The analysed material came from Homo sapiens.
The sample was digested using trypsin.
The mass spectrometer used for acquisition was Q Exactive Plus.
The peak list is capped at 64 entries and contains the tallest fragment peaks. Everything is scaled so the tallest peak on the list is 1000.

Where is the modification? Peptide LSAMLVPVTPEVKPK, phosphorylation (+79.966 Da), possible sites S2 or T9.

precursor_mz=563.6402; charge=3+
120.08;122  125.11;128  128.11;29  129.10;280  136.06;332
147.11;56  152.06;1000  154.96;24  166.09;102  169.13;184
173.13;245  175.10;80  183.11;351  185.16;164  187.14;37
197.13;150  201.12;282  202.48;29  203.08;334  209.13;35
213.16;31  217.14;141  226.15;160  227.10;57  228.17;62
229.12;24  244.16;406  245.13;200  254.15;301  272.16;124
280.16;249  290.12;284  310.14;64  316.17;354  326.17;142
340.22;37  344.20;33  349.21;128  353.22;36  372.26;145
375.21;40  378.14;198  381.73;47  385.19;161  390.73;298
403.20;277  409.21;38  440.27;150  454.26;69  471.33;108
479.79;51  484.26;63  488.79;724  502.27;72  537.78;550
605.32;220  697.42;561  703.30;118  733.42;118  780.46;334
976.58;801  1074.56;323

The signal assigned to b(2) at 201.12, y(9) 2+ at 537.78 and y(9) at 1074.56 is compatible with T9 and not with S2. Modification site T9, peptide LSAMLVPVT[+79.9663]PEVKPK.

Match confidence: confident
Marked peaks: y(9)-H3PO4 = 976.58 | y(9)-H3PO4 2+ = 488.79 | y(6) = 697.42 | y(9) 2+ = 537.78 | y(2) = 244.16 | internal AML = 316.17 | b(2)-H2O = 183.11 | y(7)-H3PO4 = 780.46 | internal AM = 203.08 | y(9) = 1074.56 | b(3)-H2O = 254.15 | y(7)-H3PO4 2+ = 390.73 | internal SAM = 290.12 | b(2) = 201.12 | y(1)-H2O = 129.10 | b(4) = 403.20 | a(2) = 173.13 | internal ML = 245.13 | internal PVT[+79.9663] = 378.14 | internal VP-CO = 169.13 | internal LV-CO = 185.16 | b(4)-H2O = 385.19 | y(2)-H2O = 226.15 | internal VP = 197.13 | y(8)-H3PO4 2+ = 440.27 | y(3) = 372.26 | internal PEV = 326.17 | internal ML-CO = 217.14 | y(6) 2+ = 349.21 | b(3) = 272.16 | internal PVT[+79.9663]PEV = 703.30 | y(4) = 471.33 | internal PEVK = 454.26 | internal VK = 228.17 | internal PE = 227.10 | y(1) = 147.11 | a(4) = 375.21 | internal MLV = 344.20 | internal LV = 213.16 | internal EV = 229.12